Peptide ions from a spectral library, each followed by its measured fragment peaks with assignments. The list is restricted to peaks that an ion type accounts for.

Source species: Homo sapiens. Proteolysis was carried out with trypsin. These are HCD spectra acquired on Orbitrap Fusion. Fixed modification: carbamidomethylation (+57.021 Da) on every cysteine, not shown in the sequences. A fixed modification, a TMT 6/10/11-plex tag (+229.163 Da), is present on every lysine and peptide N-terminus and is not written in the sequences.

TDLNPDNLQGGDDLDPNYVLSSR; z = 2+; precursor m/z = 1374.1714
935.495  100 "y8"
673.372  25 "b4"
446.244  20 "b2"
885.452  16 "b6"
1812.845  12 "b15"
559.328  8 "b3"
1365.659  8 "prec-NH3(2+)"
999.495  8 "b7"
1163.604  7 "y10"
1112.577  7 "b8"
1507.700  7 "y14"
1278.632  6 "y11"
1240.635  6 "b9"
230.170  5 "cleaved tag"
645.376  5 "a4"
1469.705  4 "b12"
1584.735  4 "b13"
561.336  4 "y5"
462.267  3 "y4"
1365.168  3 "prec-H2O(2+)"
1795.819  3 "b15-NH3"
1862.893  3 "y17"
918.473  3 "y8-NH3"
917.484  3 "y8-H2O"
331.217  3 "b1"
175.119  3 "y1"
770.420  2 "b5"
349.183  2 "y3"
1084.583  2 "a8"
1050.517  2 "y9"
1618.728  2 "y15-NH3"
1297.660  2 "b10"
375.166  2 "int PNY"
445.242  2 "y4-NH3"
1748.838  2 "y16"
724.399  2 "y6"
Match probability: 99%

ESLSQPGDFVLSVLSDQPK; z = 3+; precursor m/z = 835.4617
774.420  100 "b5"
473.328  73 "y2"
803.447  42 "y5"
1043.521  38 "b8"
916.531  34 "y6"
270.108  30 "int PGD"
1190.589  27 "b9"
601.387  20 "y3"
716.415  16 "y4"
1102.632  15 "y8"
584.360  14 "y3-NH3"
1289.658  14 "b10"
120.081  14 "imm F"
417.177  13 "int PGDF"
376.276  12 "y1"
756.410  11 "b5-H2O"
230.170  9 "cleaved tag"
1215.715  9 "y9"
559.330  8 "b3"
1015.601  8 "y7"
646.363  8 "b4"
516.245  7 "int PGDFV"
1471.763  7 "b12-H2O"
746.425  6 "a5"
583.376  5 "y3-H2O"
1402.738  4 "b11"
928.496  4 "b7"
201.123  4 "int SL"
Match probability: 99%

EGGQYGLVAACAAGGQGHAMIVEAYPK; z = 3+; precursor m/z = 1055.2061
473.328  100 "y2"
1033.552  38 "b8"
992.979  34 "b19(2+)"
934.481  34 "b7"
957.460  31 "b18(2+)"
836.471  30 "y5"
1058.500  26 "b20(2+)"
1179.664  26 "y8"
636.392  25 "y3"
1104.589  25 "b9"
707.429  23 "y4"
821.400  23 "b6"
1048.624  23 "y7"
1250.705  19 "y9"
1175.624  18 "b10"
1115.040  15 "b21(2+)"
1477.733  14 "b13"
230.170  13 "cleaved tag"
601.315  11 "b4"
764.378  11 "b5"
1406.694  11 "b12"
376.275  11 "y1"
110.071  10 "imm H"
1335.654  10 "b11"
1776.851  9 "b17"
1229.096  9 "b23(2+)"
1264.613  8 "b24(2+)"
1164.576  8 "b22(2+)"
1719.829  7 "b16"
843.946  6 "y14(2+)"
359.213  6 "b1"
1591.774  6 "b15"
Match probability: 99%